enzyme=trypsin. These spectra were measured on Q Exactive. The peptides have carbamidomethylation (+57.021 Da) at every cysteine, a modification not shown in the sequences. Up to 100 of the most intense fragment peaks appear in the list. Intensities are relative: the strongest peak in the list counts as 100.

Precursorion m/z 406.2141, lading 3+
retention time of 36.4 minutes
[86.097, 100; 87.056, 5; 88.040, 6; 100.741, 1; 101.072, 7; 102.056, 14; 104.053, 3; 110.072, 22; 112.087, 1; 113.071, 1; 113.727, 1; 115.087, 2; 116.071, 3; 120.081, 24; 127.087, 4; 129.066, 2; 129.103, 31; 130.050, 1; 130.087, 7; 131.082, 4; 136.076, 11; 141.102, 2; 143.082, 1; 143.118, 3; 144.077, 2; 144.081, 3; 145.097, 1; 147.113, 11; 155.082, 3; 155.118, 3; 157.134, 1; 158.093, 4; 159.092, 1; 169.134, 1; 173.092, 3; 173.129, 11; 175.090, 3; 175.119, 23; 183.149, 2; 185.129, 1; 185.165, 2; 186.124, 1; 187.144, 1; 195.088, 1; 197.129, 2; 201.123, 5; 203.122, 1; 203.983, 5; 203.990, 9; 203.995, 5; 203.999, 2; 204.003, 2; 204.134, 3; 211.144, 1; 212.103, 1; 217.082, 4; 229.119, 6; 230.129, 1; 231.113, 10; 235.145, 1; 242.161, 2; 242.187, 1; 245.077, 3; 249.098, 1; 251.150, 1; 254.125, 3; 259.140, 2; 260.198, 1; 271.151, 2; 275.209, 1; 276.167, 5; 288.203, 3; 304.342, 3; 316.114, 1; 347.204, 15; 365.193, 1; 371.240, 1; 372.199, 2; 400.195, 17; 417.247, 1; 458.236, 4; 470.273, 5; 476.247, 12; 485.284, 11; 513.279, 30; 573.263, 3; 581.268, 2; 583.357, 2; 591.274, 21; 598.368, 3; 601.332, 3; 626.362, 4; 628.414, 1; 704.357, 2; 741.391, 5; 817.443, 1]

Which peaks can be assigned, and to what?
  86.10 immonium L/I
  513.28 b(4)+
  175.12 y(1)+
  591.27 y(5)+
  400.20 b(3)+
  347.20 y(3)+
  102.06 immonium E
  476.25 y(4)+
  485.28 a(4)+
  229.12 int. LD
  88.04 immonium D
  201.12 int. LD-CO
  741.39 b(6)+
  87.06 a(1)+
  276.17 y(2)+
  158.09 y(1)-NH3+
  217.08 int. DE-CO
  458.24 y(4)-H2O+
  626.36 b(5)+
  573.26 y(5)-H2O+
  598.37 a(5)+
  254.13 b(2)-NH3+
  245.08 int. DE
  173.09 int. AT
  155.08 int. AT-H2O
  372.20 a(3)+
  271.15 b(2)+
  704.36 y(6)+
  259.14 y(2)-NH3+
  112.09 immonium R-NH3
  145.10 int. AT-CO
  316.11 int. DEA
  817.44 y(7)+

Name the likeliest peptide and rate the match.
NREILDEATR
ID confidence: 99%
Alternatives: none

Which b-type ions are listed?
b2, b3, b4, b5 and b6.

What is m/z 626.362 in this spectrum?
The signal at m/z 626.362 is annotated b(5)+: the first 5 residues (NREIL), charge 1+.

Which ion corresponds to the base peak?
mz=86.097; ion=immonium L/I; description=the immonium ion of leucine or isoleucine